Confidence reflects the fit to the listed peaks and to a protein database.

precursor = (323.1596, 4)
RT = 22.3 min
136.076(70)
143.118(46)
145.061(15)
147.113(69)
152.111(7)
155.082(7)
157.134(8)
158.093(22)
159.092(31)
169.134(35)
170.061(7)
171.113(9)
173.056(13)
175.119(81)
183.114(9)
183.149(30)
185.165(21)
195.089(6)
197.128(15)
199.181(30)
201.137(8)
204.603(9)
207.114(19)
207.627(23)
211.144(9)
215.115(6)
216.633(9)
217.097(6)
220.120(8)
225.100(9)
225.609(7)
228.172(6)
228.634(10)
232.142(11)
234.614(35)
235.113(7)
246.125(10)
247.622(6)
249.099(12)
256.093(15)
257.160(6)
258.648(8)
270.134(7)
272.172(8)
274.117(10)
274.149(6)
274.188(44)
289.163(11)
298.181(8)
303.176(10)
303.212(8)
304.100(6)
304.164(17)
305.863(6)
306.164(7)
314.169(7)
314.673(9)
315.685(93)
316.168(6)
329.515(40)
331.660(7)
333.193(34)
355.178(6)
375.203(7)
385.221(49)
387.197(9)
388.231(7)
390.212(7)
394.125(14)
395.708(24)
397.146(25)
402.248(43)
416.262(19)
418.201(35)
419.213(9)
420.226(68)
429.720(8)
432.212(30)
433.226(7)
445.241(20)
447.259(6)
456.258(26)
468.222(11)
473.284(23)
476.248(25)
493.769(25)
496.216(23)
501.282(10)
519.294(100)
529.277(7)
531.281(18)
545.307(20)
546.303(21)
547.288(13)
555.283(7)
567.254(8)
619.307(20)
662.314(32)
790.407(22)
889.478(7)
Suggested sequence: MGDPVKDDERK
Probability: 0.99
Other candidates: none
Modifications: none
Molecular formula: C52H88N16O20S
Calculated mass: 1288.6082 Da
Bonds covered: 8 of 10
Observed mass: 1288.609 Da
Stretches of unproven order: M1-D3
Annotation: y1 at 147.113, y2++ at 152.111, y3-H2O++ at 207.627, y3++ at 216.633, y4++ at 274.149, y2 at 303.212, b3 at 304.100, y8+++ at 329.515, y5++ at 331.660, y6-NH3++ at 387.197, y6++ at 395.708, y7++ at 445.241, y8++ at 493.769, y4-H2O at 529.277, y4 at 547.288, y5 at 662.314, y6 at 790.407, y7 at 889.478

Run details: Sample source (organism): Bombyx mori. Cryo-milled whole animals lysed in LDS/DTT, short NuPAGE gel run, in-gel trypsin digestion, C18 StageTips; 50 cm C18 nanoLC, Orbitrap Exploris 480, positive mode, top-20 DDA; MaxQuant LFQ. Recorded for this sample: material: whole animal; time: pupa, day 3 post-pupation; stage: pupa. The protein sample was treated with trypsin for digestion. Mass spectrometer: Orbitrap Exploris 480. Fragmentation method: HCD.